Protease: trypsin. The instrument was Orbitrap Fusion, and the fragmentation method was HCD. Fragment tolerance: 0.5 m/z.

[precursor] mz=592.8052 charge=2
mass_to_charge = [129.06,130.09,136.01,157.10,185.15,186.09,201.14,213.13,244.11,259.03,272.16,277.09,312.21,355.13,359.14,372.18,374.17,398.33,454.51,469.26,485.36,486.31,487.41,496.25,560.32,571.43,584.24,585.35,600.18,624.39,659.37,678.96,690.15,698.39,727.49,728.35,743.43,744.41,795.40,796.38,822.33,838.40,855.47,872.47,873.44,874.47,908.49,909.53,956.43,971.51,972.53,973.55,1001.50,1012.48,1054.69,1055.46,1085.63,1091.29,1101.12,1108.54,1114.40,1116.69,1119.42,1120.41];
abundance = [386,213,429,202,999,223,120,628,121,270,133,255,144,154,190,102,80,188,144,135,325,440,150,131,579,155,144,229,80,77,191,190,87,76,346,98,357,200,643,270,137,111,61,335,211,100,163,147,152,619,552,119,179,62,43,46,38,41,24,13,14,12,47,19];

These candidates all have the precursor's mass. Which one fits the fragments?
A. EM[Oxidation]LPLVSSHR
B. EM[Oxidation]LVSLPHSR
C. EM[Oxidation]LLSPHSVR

A; EM[Oxidation]LPLVSSHR. b and y ion matches: 12 for A, 7 for B and 6 for C.

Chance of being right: 0.90
Labelled peaks: y1-H2O = 157.10 | b2-H2O = 259.03 | b2 = 277.09 | y2 = 312.21 | b3-H2O = 372.18 | y7++ = 398.33 | b4-H2O or y4-NH3 = 469.26 | y4 = 486.31 | y4 isotope = 487.41 | y5 = 585.35 | b5 = 600.18 | y6 = 698.39 | y7 = 795.40 | y7 isotope = 796.38 | b8-H2O = 855.47 | b8 = 873.44 | b8 isotope = 874.47 | y8 = 908.49 | y9 = 1055.46